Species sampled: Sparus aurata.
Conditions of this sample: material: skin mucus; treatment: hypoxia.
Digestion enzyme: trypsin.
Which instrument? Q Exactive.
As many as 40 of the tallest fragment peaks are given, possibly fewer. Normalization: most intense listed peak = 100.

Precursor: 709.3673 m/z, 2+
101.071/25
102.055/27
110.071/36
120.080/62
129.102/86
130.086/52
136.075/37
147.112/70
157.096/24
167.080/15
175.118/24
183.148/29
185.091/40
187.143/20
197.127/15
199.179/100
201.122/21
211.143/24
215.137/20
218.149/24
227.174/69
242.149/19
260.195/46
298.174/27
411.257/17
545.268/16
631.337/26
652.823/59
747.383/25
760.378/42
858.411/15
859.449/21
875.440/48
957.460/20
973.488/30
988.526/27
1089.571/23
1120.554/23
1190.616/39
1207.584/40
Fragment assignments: y1 (147.11), y2 (260.20), y6 (631.34), y7 (760.38), y8 (859.45), y9 (973.49), y10 (1120.55), y11 (1207.58), y12++ (652.82), b2 (211.14), b3 (298.17), y1-H2O (129.10), y1-NH3 (130.09), a2 (183.15), internal-PSFNV (545.27), immonium Q (101.07), immonium E (102.06), immonium F (120.08)
Top hit: IPSFNVEGQADIK (confident, 99%)
Share of listed intensity explained: 51%
Bonds covered: 9 of 12
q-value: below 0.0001
Order not shown by the fragments: G8-D11
Another precursor seems to contribute: LLTTLQEEASIAK/2 at m/z 708.90, with y2 (218.15), b2 (227.17), y7 (747.38), y8 (875.44), y9 (988.53), y10 (1089.57), y11 (1190.62)